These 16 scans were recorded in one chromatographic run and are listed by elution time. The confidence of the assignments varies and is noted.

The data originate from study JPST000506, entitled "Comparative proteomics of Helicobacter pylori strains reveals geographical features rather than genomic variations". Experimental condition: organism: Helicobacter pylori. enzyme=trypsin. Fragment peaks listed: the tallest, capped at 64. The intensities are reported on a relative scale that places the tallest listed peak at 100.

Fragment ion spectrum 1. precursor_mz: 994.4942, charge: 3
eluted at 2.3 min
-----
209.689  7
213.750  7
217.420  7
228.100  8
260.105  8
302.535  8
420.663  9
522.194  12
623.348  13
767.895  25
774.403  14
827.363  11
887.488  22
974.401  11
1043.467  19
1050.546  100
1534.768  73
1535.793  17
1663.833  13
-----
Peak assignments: 774.403 y7, 887.488 y8, 1050.546 y9, 1534.768 y15, 767.895 y15(2+), 1663.833 y16
Best candidate: TTTFYM(ox)IC(cam)GLLEPSGGSVYLNDVDLAK isolated at M+1
Posterior probability: 60%

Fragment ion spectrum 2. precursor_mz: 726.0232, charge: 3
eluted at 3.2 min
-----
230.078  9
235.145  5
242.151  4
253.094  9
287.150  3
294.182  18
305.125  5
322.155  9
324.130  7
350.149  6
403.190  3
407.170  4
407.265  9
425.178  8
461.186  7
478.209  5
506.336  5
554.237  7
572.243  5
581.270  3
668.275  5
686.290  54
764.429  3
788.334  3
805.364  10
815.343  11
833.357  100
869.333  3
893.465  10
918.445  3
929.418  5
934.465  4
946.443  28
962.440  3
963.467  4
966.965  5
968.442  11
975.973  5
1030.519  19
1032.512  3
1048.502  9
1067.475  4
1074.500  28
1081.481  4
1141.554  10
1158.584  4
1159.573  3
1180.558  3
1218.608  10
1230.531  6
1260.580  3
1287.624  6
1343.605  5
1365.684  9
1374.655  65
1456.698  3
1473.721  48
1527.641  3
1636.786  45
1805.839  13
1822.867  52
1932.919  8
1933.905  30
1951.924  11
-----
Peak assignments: 934.465 y8, 1048.502 y9, 1218.608 y11, 1365.684 y12
Best candidate: NNLYGM(ox)VFGLNSFDITSHK isolated at M+3
Posterior probability: 40%
Alternative assignments: NN(deam)LYGM(ox)VFGLNSFDITSHK isolated at M+2 5%

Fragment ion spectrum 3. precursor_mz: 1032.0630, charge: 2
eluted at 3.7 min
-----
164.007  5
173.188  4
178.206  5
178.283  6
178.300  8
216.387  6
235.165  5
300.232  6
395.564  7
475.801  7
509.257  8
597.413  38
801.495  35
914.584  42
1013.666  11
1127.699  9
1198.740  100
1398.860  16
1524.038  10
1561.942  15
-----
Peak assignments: 597.413 y5, 801.495 y7, 914.584 y8, 1013.666 y9, 1127.699 y10, 1198.740 y11, 1398.860 y13, 1561.942 y14
Best candidate: SVDEAYSIANVIGFPIIVR
Posterior probability: 90%
Calculated monoisotopic mass: 2062.1099 Da; Precursor mass error: +0.8 ppm; Protein: Carbamoyl phosphate synthase large chain (carB, O25577); Order taken from the database: S1-A5, S7-I8, G13-F14, P15-R19

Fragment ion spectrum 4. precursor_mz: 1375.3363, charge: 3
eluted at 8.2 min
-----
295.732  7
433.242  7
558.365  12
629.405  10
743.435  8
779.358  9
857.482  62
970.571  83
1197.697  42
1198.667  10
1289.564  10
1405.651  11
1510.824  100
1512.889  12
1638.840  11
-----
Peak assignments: 558.365 y5, 629.405 y6, 743.435 y7, 857.482 y8, 970.571 y9, 1197.697 y11, 1510.824 y14
Best candidate: N(deam)GTSGASGATGQNGQTYSEQAIQYLQGQQNILNNAANLLK
Posterior probability: 30%
Alternative assignments: NGTSGASGATGQN(deam)GQTYSEQAIQYLQGQQNILNNAANLLK 20%

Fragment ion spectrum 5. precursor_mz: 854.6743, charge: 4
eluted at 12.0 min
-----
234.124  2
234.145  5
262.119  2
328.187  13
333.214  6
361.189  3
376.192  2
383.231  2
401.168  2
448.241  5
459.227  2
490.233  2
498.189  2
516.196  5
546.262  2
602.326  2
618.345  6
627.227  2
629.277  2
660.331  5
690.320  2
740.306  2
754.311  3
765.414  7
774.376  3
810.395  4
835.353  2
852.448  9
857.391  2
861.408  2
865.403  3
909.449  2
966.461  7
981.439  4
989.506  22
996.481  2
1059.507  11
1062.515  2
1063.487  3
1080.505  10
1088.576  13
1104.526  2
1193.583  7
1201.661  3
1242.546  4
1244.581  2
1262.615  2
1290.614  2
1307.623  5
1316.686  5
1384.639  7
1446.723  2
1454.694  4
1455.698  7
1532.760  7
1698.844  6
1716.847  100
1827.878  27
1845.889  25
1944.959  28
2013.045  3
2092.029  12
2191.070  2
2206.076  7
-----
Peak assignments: 328.187 b3, 459.227 b4, 546.262 b5, 690.320 b7, 966.461 b9, 1080.505 b10, 1193.583 b11, 1307.623 b12, 1454.694 b13, 857.391 y16-NH3(2+), 835.353 b8-H2O, 1063.487 b10-NH3, 1290.614 b12-NH3, 1455.698 b13 13C
Best candidate: VIDMSSGYLNLNFVEPSSEDIVHSFGVDVSR isolated at M+3
Posterior probability: 80%

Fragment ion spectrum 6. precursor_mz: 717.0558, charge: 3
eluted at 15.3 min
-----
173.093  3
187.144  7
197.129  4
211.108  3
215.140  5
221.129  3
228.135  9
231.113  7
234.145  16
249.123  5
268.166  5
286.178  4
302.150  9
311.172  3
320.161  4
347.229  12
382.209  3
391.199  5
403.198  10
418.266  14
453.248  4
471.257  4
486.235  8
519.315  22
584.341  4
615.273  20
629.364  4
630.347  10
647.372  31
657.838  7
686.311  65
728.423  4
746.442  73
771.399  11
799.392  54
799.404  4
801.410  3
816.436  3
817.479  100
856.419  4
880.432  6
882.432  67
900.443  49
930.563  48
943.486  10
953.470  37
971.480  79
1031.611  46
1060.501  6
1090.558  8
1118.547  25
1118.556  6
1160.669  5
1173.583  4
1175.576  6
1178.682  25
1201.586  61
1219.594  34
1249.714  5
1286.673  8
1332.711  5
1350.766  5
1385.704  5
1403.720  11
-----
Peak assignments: no ion series assigned
Best candidate: no confident match

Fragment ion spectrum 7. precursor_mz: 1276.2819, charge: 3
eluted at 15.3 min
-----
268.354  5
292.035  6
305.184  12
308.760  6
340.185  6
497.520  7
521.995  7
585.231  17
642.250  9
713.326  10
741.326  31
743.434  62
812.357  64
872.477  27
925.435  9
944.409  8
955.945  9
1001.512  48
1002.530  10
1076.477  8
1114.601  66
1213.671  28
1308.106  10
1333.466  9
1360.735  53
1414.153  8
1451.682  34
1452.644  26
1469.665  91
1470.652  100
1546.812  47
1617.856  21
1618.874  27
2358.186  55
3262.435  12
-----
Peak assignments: 305.184 y3, 743.434 y7, 872.477 y8, 1001.512 y9, 1114.601 y10, 1213.671 y11, 1360.735 y12, 1546.812 y13, 1617.856 y14, 1002.530 y18(2+), 2358.186 y21, 925.435 b7, 1469.665 b13, 1451.682 b13-H2O, 1452.644 b13-NH3, 340.185 int. EPL, 585.231 int. PPC(cam)TE
Best candidate: SINYYHFN(deam)GSLTAPPC(cam)TEGVAWFVIEEPLEVSAK
Posterior probability: 85%
Alternative assignments: SIN(deam)YYHFNGSLTAPPC(cam)TEGVAWFVIEEPLEVSAK 5%
Calculated monoisotopic mass: 3825.8236 Da; Precursor mass error: +0.1 ppm; Order taken from the database: S1-F7, N8-A13, P14-C16, T17-V20, P28-V31, S32-K34

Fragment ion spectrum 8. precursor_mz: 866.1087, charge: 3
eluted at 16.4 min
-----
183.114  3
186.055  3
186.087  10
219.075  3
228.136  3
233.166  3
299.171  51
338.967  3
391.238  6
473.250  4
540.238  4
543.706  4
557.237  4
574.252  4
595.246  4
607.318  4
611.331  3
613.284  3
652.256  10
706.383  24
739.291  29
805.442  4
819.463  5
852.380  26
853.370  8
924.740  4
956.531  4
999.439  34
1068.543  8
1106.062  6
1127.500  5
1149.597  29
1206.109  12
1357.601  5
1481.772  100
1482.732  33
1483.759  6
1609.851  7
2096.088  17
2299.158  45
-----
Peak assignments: no ion series assigned
Best candidate: no confident match

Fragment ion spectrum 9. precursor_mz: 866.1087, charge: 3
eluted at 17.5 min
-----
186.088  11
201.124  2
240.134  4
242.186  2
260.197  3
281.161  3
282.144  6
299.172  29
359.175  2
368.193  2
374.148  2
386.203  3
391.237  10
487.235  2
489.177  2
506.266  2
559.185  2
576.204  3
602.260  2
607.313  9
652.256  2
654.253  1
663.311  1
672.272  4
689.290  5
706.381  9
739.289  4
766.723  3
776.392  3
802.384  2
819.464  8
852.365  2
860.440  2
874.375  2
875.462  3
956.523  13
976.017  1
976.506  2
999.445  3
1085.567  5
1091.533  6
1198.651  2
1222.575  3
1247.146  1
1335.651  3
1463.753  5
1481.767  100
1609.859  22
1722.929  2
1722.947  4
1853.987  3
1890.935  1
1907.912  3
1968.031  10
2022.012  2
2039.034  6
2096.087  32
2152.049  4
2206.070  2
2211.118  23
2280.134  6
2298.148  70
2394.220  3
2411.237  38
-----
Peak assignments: 260.197 y2, 391.237 y3, 506.266 y4, 607.313 y5, 706.381 y6, 819.464 y7, 956.523 y8, 1085.567 y9, 1198.651 y10, 1481.767 y13, 1609.859 y14, 1722.947 y15, 1853.987 y16, 1968.031 y17, 2096.087 y19, 2211.118 y20, 2298.148 y21, 766.723 y21(3+), 2411.237 y22, 186.088 b2, 299.172 b3, 386.203 b4, 874.375 b9, 1890.935 b18, 2206.070 b21, 242.186 y2-H2O, 1463.753 y13-H2O, 2280.134 y21-H2O, 2394.220 y22-NH3, 281.161 b3-H2O, 282.144 b3-NH3, 368.193 b4-H2O, 860.440 precursor-NH3(3+), 201.124 int. LS, 359.175 int. NML, 374.148 int. GANM, 663.311 int. PGELEH
Best candidate: NALSDGANMLKPGELEHLVTDMLK
Posterior probability: 75%

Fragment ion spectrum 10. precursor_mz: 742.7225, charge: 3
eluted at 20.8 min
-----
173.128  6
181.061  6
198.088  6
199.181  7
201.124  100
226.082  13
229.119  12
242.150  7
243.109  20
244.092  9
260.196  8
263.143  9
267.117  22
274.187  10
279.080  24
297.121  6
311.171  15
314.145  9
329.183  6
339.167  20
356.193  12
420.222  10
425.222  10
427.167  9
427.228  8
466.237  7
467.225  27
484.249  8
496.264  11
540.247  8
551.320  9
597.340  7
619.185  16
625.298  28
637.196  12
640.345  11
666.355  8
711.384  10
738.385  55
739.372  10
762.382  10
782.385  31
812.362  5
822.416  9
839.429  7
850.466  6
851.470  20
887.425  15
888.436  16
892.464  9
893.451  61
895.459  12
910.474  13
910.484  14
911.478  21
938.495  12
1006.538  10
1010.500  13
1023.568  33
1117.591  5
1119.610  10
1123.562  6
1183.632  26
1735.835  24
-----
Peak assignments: 263.143 y2, 243.109 b2, 356.193 b3, 484.249 b4, 597.340 b5, 711.384 b6, 839.429 b7, 910.474 b8, 1023.568 b9, 226.082 b2-NH3, 339.167 b3-NH3, 466.237 b4-H2O, 467.225 b4-NH3, 822.416 b7-NH3, 892.464 b8-H2O, 893.451 b8-NH3, 1006.538 b9-NH3, 1119.610 b10-NH3, 311.171 int. IQS-H2O, 314.145 int. NQA, 329.183 int. IQS, 427.228 int. LNQA
Best candidate: QNIQLNQALIQSLENAQGLM
Posterior probability: 90%
Calculated monoisotopic mass: 2225.1474 Da; Precursor mass error: -0.8 ppm; Protein: Chaperone protein ClpB (clpB, P71404); Order taken from the database: Q1-N2, I10-G18, L19-M20

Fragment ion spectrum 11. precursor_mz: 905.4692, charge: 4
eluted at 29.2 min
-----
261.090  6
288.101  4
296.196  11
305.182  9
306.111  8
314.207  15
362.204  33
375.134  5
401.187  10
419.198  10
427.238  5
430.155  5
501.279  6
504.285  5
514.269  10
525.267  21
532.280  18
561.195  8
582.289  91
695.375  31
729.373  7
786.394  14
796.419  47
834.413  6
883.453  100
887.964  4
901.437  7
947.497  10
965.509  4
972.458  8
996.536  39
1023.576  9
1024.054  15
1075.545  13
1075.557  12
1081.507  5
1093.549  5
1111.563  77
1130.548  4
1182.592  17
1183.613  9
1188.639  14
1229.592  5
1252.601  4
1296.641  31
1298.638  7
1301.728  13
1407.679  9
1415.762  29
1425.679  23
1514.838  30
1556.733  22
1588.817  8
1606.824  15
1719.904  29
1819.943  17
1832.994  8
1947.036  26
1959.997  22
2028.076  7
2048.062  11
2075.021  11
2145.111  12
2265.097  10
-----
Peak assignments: 305.182 y3, 362.204 y4, 525.267 y5, 582.289 y6, 695.375 y7, 796.419 y8, 883.453 y9, 996.536 y10, 1111.563 y11, 1182.592 y12, 1296.641 y13, 1425.679 y14, 1183.613 y22(2+), 314.207 b3, 532.280 b5, 1252.601 b13, 1606.824 b16, 1719.904 b17, 1832.994 b18, 1947.036 b19, 1093.549 y11-H2O, 1407.679 y14-H2O, 296.196 b3-H2O, 427.238 b4-H2O, 514.269 b5-H2O, 1588.817 b16-H2O, 965.509 b19-NH3(2+), 504.285 a5, 288.101 int. SMS-H2O, 306.111 int. SMS, 419.198 int. ISMS, 430.155 int. ENAD
Best candidate: IISMSPPSSGGTHLIQILNVM(ox)ENADLSTLGYGASK isolated at M+1
Posterior probability: 90%
Calculated monoisotopic mass: 3616.8117 Da; Order taken from the database: I1-S3, M4-S5, P6-H13, L14-Q16, V20-M21, A33-K35

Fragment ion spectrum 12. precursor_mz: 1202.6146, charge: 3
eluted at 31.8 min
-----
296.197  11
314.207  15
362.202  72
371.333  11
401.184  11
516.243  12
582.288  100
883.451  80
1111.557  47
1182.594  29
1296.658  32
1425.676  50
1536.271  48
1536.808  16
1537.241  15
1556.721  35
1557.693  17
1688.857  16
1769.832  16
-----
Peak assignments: 362.202 y4, 582.288 y6, 883.451 y9, 1111.557 y11, 1182.594 y12, 1296.658 y13, 1425.676 y14, 1556.721 y15, 1769.832 y17, 516.243 b5-H2O
Best candidate: IVSM(ox)SPPSSGGTHLIQILNVMENADLSTLGYGASK isolated at M+2
Posterior probability: 75%
Alternative assignments: IVSM(ox)SPPSSGGTHLIQ(deam)ILNVMENADLSTLGYGASK isolated at M+1 10%
Protein: Glutathione hydrolase proenzyme (Q9F5N9)

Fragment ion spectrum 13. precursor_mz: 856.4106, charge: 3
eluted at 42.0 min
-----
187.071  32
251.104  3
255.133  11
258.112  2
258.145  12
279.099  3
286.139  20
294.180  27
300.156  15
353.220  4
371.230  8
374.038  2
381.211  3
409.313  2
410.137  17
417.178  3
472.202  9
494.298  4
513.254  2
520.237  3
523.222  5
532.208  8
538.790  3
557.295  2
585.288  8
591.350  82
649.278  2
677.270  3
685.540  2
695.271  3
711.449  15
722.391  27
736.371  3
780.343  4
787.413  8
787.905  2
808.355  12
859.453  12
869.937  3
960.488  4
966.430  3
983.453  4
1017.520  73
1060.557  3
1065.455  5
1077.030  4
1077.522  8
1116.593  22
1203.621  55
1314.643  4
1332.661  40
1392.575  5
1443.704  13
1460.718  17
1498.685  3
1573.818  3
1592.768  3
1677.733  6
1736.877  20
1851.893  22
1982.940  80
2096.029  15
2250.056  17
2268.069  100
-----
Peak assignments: 294.180 y2, 494.298 y4, 591.350 y5, 722.391 y6, 859.453 y7, 960.488 y8, 1017.520 y9, 1116.593 y10, 1203.621 y11, 1332.661 y12, 1460.718 y13, 1573.818 y14, 787.413 y14(2+), 1736.877 y15, 1851.893 y16, 1982.940 y17, 2096.029 y18, 1077.030 y19(2+), 2268.069 y20, 187.071 b2, 300.156 b3, 472.202 b5, 585.288 b6, 1314.643 y12-H2O, 1443.704 y13-NH3, 983.453 y17-NH3(2+), 2250.056 y20-H2O, 557.295 a6, 251.104 int. DY-CO, 258.145 int. VGT, 279.099 int. DY, 286.139 int. LN(deam)G, 410.137 int. MDY, 417.178 int. N(deam)GIM, 520.237 int. DYLQ, 523.222 int. IMDY, 1077.522 y19(2+) 13C
Best candidate: DALN(deam)GIMDYLQESVGTHMPSIFK
Posterior probability: 90%
Calculated monoisotopic mass: 2566.2084 Da; Precursor mass error: +0.6 ppm; Order taken from the database: D1-A2, S20-I21, F22-K23

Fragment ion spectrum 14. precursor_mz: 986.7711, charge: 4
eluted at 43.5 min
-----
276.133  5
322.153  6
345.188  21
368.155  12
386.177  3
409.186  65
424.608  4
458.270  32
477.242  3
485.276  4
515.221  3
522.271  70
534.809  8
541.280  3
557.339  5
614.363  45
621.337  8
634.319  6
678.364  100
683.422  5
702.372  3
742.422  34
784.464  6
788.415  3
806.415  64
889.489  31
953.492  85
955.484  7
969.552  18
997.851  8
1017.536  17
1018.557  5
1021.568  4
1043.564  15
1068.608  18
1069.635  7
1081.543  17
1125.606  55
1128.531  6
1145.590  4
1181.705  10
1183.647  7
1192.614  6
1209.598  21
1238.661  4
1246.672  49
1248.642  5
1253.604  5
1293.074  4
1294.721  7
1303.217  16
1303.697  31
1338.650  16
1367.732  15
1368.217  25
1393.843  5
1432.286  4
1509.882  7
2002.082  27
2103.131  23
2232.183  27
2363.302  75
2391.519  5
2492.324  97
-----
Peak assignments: 322.153 y2, 409.186 y3, 522.271 y4, 621.337 y5, 678.364 y6, 806.415 y7, 953.492 y8, 477.242 y8(2+), 1081.543 y9, 541.280 y9(2+), 1209.598 y10, 1338.650 y11, 683.422 b6, 784.464 b7, 969.552 b9, 485.276 b9(2+), 1068.608 b10, 534.809 b10(2+), 1181.705 b11, 1393.843 b13, 2002.082 b18, 2103.131 b19, 1125.606 b20(2+), 2363.302 b21, 2492.324 b22, 1246.672 b22(2+), 1303.217 b23(2+), 1367.732 b24(2+), 345.188 y3-CH4SO, 458.270 y4-CH4SO, 557.339 y5-CH4SO, 614.363 y6-CH4SO, 742.422 y7-CH4SO, 788.415 y7-H2O, 889.489 y8-CH4SO, 1043.564 b19-NH3(2+), 2232.183 b20-H2O, 1294.721 b23-NH3(2+), 276.133 int. QF
Best candidate: RLNSVLTGQVILVDHNQNTFIEIEQQFQGVLSM(ox)R isolated at M+1
Posterior probability: 75%
Alternative assignments: RLNSVLTGQVILVDNHQNTFIEIEQQFQGVLSM(ox)R isolated at M+1 25%

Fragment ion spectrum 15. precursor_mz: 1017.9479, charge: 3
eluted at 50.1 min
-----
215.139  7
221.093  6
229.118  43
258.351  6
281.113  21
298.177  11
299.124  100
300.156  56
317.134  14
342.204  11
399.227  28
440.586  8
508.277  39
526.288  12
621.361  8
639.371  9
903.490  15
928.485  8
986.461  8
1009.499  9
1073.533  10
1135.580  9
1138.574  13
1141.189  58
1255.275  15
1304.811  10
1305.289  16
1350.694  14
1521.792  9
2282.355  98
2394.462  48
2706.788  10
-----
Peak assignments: 1141.189 y18(2+), 2394.462 y19, 1304.811 y21(2+), 229.118 b2, 342.204 b3, 526.288 b5-H2O, 639.371 b6-H2O
Best candidate: DILTTLLPFLVLFLIFYFLIVRPQR isolated at M+1
Posterior probability: 60%

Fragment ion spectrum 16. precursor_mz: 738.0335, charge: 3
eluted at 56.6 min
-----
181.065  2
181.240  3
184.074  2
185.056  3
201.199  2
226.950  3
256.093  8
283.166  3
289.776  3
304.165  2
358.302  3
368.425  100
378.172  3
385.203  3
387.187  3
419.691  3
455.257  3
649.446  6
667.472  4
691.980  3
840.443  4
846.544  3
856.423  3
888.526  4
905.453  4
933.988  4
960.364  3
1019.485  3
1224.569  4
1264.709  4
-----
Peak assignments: 385.203 y7(2+), 856.423 y8, 1019.485 y9, 387.187 b4, 185.056 b2-H2O, 256.093 b3-H2O
Best candidate: DSALIGQFGVGFYSAFM(ox)VASK isolated at M+1
Posterior probability: 60%